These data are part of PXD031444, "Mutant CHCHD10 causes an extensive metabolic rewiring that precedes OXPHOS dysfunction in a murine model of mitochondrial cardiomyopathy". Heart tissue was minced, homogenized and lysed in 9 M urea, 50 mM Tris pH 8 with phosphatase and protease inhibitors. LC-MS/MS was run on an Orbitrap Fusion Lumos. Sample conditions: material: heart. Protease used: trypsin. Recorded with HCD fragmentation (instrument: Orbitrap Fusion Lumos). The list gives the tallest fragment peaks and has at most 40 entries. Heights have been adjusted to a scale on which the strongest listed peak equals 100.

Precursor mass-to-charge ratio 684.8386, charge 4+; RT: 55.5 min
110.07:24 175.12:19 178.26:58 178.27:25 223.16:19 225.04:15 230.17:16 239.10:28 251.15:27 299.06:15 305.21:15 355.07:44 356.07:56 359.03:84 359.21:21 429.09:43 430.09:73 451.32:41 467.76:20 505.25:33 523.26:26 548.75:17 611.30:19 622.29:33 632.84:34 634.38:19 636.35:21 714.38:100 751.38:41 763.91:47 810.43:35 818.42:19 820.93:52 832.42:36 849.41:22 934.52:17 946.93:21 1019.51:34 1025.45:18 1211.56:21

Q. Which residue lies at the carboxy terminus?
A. Lysine, written K.

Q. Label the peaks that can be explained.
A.
451.32: y1 +K[+304.2071]
632.84: y7++
714.38: y8++ +Y
763.91: y9++ +V
820.93: y10++ +N
251.15: b2 +HL
523.26: b5 +GQS
636.35: b6 +L
751.38: b7 +D
1025.45: b9 +C[+57.0215]N
548.75: b10++ +A
505.25: b5-H2O
223.16: a2
110.07: immonium H
305.21: intact tag

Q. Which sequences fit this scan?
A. {"HLGQSLDC[+57.0215]NANVYMRPWENK[+304.2071]": 0.99}

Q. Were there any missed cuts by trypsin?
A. Count: 0.

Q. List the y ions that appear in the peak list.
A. y1, y7, y8, y9 and y10.

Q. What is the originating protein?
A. Kininogen-1 (Kng1, O08677), residues 343 to 362; it is shared, with other genes numbering 1.

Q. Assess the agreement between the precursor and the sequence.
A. The error is +0.7 ppm, given a calculated m/z of 684.8381.